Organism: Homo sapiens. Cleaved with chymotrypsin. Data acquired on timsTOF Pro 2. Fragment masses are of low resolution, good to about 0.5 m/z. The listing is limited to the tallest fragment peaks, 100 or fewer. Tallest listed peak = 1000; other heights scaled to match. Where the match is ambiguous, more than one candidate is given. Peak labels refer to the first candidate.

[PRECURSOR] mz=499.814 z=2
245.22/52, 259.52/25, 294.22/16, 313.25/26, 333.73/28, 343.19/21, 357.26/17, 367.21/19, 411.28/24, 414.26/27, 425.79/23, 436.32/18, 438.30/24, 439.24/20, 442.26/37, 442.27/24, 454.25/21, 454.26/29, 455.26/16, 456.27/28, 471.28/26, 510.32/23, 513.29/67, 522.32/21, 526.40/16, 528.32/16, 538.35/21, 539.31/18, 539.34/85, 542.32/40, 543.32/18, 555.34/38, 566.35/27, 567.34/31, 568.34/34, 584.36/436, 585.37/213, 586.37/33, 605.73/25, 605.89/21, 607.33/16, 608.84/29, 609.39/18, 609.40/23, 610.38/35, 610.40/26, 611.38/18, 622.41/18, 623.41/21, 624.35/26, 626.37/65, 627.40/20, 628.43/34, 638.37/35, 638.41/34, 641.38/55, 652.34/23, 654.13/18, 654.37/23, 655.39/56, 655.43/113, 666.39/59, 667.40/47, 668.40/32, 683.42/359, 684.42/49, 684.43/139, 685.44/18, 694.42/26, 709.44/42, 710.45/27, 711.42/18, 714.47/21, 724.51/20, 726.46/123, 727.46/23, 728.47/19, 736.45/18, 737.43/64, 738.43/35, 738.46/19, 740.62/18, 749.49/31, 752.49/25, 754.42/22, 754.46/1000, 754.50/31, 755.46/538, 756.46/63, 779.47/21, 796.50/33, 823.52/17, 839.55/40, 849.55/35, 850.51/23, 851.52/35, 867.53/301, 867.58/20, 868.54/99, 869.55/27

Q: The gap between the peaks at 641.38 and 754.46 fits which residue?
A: The two peaks differ by 113.08; this matches leucine or isoleucine (L/I), residue mass 113.08.

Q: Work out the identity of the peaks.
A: 245.22 = y2, 414.26 = b4, 542.32 = b5, 641.38 = b6, 754.46 = b7, 867.53 = b8, 623.41 = b6-18, 624.35 = b6-17, 737.43 = b7-17, 849.55 = b8-18, 726.46 = a7, 543.32 = b5+i

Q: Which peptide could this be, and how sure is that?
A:
* ENIGKVLIL | secure

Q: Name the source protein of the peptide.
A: Testis-expressed protein 11 (TEX11, Q8IYF3), residues 369 to 377.

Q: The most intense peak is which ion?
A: That peak, m/z 754.46, is b7: the first 7 residues (ENIGKVL), charge 1+.